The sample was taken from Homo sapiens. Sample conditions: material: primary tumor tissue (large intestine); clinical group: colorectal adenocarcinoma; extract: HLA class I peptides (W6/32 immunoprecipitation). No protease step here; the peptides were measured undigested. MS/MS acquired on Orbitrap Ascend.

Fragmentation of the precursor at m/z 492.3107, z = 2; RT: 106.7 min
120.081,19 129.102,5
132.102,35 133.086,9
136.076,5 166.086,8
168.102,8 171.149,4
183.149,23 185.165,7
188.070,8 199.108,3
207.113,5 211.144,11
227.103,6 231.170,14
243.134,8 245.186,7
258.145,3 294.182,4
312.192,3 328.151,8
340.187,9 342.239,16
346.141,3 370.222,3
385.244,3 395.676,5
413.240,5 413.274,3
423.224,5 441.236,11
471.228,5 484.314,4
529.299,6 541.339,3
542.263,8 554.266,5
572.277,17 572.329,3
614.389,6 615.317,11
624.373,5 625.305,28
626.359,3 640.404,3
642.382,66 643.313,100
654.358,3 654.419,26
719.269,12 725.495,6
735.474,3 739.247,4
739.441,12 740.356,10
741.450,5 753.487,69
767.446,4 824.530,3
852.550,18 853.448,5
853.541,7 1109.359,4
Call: KEASLLPLL (95%)
Formula: C46H82N10O13; Matched intensity: 22%; Bonds covered: 5 of 8; Protein: IGF-like family receptor 1 (IGFLR1, Q9H665); Protein positions: 230-238; Neutral mass: 982.607 Da
Marked peaks:
- 132.10: y1 +L
- 245.19: y2 +L
- 342.24: y3 +P
- 258.15: b2 +KE
- 529.30: b5 +ASL
- 642.38: b6 +L
- 739.44: b7 +P
- 370.22: b7^2+
- 624.37: b6-H2O
- 614.39: a6
- 385.24: int ASLL
Apparently also in the isolation window: TPEIMAPIL, charge 2, m/z 492.78; its peaks: b2 199.11, b3 328.15, y4 413.27, b4 441.24, b5 572.28, b6 643.31, b8 853.45